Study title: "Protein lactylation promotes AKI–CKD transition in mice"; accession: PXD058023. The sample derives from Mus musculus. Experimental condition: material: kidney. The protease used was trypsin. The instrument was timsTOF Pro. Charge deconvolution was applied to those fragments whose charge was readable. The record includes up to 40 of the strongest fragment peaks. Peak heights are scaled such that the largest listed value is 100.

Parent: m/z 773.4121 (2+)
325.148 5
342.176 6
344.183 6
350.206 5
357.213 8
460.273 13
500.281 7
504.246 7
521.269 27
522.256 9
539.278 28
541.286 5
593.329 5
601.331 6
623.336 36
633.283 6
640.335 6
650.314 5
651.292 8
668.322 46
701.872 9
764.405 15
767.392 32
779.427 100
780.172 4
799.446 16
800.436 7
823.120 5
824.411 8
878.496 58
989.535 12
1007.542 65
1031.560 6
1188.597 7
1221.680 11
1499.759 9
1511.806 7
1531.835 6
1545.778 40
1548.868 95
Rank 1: no peptide assigned
Observed mass: 1544.810 Da